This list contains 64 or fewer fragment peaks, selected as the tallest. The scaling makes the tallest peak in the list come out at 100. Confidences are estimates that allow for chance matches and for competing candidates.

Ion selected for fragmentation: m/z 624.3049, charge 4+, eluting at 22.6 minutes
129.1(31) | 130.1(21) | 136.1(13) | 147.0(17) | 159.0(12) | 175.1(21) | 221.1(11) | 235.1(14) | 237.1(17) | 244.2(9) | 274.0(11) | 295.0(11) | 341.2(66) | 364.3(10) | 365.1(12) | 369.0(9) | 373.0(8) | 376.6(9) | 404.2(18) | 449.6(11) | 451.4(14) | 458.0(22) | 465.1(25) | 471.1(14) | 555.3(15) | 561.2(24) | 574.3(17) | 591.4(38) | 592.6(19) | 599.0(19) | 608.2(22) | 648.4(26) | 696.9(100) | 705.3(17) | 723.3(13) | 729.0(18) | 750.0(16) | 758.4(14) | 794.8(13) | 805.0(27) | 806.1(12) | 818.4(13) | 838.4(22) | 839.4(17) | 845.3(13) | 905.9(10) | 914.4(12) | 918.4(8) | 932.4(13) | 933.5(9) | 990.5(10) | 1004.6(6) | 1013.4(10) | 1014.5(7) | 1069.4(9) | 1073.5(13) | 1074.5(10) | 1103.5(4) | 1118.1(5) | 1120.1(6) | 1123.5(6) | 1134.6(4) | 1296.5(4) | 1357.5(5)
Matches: {"DSALHAYSSVAPPEHNIADDTRK": "99%"}
Modifications: none
Elemental formula: C106H164N32O38
Explained intensity: 40%
Backbone bonds with an ion: 11 of 22
Protein: Centrosomal protein 85kDa S homeolog (cep85.S, A0A8J0Q356)
Location: 117-139
Species: Xenopus laevis
Matched peaks: y1 = 147.0 | y3 = 404.2 | y6 = 705.3 | y7 = 818.4 | y9 = 1069.4 | y11(2+) = 648.4 | y12(2+) = 696.9 | y12(3+) = 465.1 | b3 = 274.0 | b7 = 758.4 | b8 = 845.3 | b13 = 1296.5 | y1-H2O = 129.1 | b10-H2O = 1013.4 | b12-H2O(2+) = 591.4 | a2 = 175.1 | b9-H2O or y8-H2O = 914.4 | y8 or b9 = 932.4 | immonium Y = 136.1 | b10-H2O iso1 = 1014.5

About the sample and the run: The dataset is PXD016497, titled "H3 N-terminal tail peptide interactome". Species of origin: Xenopus laevis. Proteolysis: trypsin. Fragmentation was carried out by HCD, with Orbitrap Fusion as the instrument. MS2 resolution: low (0.5 m/z tolerance).